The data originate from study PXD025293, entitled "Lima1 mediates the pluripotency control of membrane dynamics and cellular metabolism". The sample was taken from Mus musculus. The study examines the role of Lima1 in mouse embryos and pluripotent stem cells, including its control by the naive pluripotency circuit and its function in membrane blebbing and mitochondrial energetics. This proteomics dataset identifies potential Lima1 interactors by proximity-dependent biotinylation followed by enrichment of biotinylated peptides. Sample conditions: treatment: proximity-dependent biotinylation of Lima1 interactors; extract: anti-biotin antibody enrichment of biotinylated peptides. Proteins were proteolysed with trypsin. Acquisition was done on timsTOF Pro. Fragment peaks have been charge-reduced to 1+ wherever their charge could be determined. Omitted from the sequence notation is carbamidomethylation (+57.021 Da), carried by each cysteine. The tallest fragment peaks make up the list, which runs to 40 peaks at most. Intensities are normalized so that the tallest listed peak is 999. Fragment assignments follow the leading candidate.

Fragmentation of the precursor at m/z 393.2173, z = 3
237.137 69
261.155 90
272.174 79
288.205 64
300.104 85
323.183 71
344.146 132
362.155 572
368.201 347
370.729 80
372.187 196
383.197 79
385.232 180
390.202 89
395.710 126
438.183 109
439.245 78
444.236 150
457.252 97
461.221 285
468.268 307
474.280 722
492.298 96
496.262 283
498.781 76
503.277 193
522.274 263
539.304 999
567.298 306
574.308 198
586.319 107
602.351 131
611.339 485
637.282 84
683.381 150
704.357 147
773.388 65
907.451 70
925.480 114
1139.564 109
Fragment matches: 288.205 y2, 474.280 y3, 611.339 y4, 368.201 b4, 496.262 b5, 567.298 b6, 704.357 b7, 457.252 y3-NH3, 907.451 y8-NH3, 237.137 b2-NH3, 468.268 a5, 539.304 a6
Suggested sequence: RPGGQAHWLR, 99%
Chemical formula: C52H80N20O12
Precursor error: +3.1 ppm
Matched intensity: 49%
Bond coverage: 5 of 9
From protein: Ephrin type-B receptor 4 (Ephb4, P54761)
Position in protein: 65-74
Organism: Mus musculus
Stretches of unproven order: R1-G4, L9-R10